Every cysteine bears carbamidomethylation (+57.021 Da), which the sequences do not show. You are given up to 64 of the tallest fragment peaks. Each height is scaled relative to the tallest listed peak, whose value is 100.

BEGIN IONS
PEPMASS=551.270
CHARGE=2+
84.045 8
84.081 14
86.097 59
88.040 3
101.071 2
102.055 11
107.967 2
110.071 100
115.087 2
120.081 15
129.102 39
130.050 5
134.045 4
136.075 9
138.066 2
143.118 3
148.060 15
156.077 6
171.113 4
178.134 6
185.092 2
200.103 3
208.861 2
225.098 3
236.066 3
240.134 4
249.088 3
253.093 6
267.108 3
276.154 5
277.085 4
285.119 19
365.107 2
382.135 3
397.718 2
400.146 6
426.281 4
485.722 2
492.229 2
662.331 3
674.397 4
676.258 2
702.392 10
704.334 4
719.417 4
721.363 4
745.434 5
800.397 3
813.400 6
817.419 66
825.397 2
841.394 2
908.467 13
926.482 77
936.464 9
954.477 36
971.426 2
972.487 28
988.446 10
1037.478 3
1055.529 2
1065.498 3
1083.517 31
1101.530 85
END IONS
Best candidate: LGVRFEDHE (secure)
Mods: none
Calculated monoisotopic mass: 1100.5251 Da
Share of listed intensity explained: 71%
Backbone bonds with an ion: 6 of 8
Protein match: Cysteine--tRNA ligase, cytoplasmic (CARS1, P49589)
Species: Homo sapiens
Precursor neutral mass: 1100.525 Da
Fragment assignments: {"y1": 148.060, "y2": 285.119, "y3": 400.146, "y5": 676.258, "y8": 988.446, "b2": 171.113, "b4": 426.281, "b6": 702.392, "b7": 817.419, "b8": 954.477, "y1-18": 130.050, "y2-18": 267.108, "y3-18": 382.135, "y8-17": 971.426, "y8-18^2+": 485.722, "b7-17": 800.397, "b8-18": 936.464, "a2": 143.118, "a6": 674.397, "a8": 926.482, "p": 1101.530, "internal DH-28": 225.098, "internal DH": 253.093, "immonium E-18": 84.045, "immonium L/I": 86.097, "immonium D": 88.040, "immonium E": 102.055, "immonium H": 110.071, "immonium F": 120.081}

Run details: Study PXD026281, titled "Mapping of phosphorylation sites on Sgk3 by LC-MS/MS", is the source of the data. The sample analysed here came from Homo sapiens. Sample conditions: strain: HEK 293T cells (expression host); material: purified recombinant Sgk3 protein; extract: GluC digest. Digestion protease: Glu-C. Instrument of acquisition: Q Exactive. The peak lists were processed by MaxQuant, which moves fragments of known charge to their 1+ m/z.